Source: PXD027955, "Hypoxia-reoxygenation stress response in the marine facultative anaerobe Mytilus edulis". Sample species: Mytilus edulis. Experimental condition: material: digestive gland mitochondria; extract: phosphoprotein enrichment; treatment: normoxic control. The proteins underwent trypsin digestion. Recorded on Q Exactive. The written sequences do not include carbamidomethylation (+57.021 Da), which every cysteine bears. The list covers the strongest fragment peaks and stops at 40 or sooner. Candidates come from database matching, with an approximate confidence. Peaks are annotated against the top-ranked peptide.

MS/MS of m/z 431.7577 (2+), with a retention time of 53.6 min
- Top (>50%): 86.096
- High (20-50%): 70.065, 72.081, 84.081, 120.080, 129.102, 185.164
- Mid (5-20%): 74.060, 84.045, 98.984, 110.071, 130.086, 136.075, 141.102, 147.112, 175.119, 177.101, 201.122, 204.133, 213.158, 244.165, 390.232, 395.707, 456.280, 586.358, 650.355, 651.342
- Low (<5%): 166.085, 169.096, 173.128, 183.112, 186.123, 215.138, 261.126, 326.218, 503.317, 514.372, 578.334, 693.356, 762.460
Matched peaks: y1 at 147.112 | y2 at 204.133 | y4 at 390.232 | y5 at 503.317 | y6 at 650.355 | b2 at 213.158 | y1-H2O at 129.102 | y1-NH3 at 130.086 | y2-H2O at 186.123 | a2 at 185.164 | int(LS-CO) at 173.128 | int(LS-H2O) at 183.112 | int(LS) at 201.122 | int(M[Oxidation]L) at 261.126 | imm(V) at 72.081 | imm(K-NH3) at 84.081 | imm(L/I) at 86.096
Top hit: LVM[Oxidation]LSVGK, 99%
Mods: oxidation on M3
Theoretical neutral mass: 861.4994 Da
Mass error: +1.7 ppm
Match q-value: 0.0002
Species: Mytilus edulis
Neutral mass: 861.501 Da
Residues the ladder does not order: L1-V2, S5-V6